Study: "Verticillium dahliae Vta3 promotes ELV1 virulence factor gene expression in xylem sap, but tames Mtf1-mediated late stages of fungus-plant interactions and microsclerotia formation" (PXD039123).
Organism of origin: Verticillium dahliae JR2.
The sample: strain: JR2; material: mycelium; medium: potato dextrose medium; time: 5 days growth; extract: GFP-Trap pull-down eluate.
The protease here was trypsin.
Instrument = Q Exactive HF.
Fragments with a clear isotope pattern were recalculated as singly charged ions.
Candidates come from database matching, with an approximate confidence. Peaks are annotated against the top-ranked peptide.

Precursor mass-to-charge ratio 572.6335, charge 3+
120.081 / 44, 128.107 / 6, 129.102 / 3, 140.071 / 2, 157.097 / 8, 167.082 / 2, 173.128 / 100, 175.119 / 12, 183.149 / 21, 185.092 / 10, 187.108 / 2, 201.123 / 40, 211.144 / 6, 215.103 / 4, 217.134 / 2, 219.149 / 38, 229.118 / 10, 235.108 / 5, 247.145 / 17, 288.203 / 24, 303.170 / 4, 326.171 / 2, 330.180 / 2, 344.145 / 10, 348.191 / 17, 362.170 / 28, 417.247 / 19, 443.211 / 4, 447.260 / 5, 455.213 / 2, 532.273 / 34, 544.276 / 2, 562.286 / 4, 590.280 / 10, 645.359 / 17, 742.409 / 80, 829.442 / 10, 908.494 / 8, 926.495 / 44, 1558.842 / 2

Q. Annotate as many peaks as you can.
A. {"120.081": "imm(F)", "157.097": "PS-CO internal", "167.082": "PS-H2O internal", "173.128": "a2", "175.119": "y1", "183.149": "PI-CO internal", "185.092": "PS internal", "187.108": "VD-CO internal", "201.123": "b2", "211.144": "PI internal", "215.103": "VD internal", "219.149": "FV-CO internal", "229.118": "DL internal", "247.145": "FV internal", "288.203": "y2", "326.171": "LDP internal", "330.180": "b3-H2O", "344.145": "DLD internal", "348.191": "b3", "362.170": "FVD internal", "417.247": "y3", "443.211": "VDLD internal", "447.260": "b4", "455.213": "PIDE internal", "532.273": "y4", "544.276": "b5-H2O", "562.286": "b5", "645.359": "y5", "742.409": "y6", "829.442": "y7", "926.495": "y8"}

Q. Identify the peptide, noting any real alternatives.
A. SIFVDLDPSPIDEIR 99%

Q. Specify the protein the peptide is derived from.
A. Tubulin alpha chain (BJF96_g7765, A0A2J8CQZ0), residues 66 to 80.